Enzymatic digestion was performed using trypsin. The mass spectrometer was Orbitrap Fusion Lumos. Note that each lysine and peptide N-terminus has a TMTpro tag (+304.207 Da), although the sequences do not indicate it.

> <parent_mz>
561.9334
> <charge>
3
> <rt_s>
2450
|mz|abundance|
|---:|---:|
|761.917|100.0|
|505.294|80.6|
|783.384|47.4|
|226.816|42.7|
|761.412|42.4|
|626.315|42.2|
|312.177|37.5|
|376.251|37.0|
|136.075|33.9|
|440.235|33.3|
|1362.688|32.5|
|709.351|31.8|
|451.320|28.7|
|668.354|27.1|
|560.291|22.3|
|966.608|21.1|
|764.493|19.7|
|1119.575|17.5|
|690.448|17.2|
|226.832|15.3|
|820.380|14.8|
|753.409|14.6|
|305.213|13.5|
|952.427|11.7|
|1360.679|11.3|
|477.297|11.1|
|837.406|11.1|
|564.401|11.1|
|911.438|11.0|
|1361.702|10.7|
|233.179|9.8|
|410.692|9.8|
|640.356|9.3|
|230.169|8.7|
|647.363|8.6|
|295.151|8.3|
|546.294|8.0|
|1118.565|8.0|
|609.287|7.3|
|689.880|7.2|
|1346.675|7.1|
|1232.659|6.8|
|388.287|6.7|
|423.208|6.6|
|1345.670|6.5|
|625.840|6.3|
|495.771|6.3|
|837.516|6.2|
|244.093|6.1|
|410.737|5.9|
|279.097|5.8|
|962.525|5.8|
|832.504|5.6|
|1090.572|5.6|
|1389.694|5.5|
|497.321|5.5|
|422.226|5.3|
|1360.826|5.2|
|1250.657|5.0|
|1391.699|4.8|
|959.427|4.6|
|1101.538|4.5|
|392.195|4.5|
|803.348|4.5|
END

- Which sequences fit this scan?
  AEYDQM[Oxidation]WQHR, firm

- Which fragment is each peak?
  - b_2, 505.294
- b_4, 783.384
- y_4, 626.315
- y_2, 312.177
- b_1, 376.251
- Y immonium, 136.075
- y_3, 440.235
- y_5-CH4SO, 709.351
- b_3, 668.354
- whole tag, 305.213
- a_2, 477.297
- y_6-CH4SO, 837.406
- b_5, 911.438
- a_3, 640.356
- y_2-NH3, 295.151
- y_4-NH3, 609.287
- y_3-NH3, 423.208
- y_3-H2O, 422.226

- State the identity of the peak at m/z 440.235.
  The peak at m/z 440.235 is y_3: the last 3 residues (QHR), charge 1+.

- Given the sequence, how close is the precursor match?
  The theoretical m/z is 561.9338, which gives an error of -0.7 ppm.

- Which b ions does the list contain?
  b1, b2, b3, b4 and b5.

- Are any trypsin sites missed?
  None present.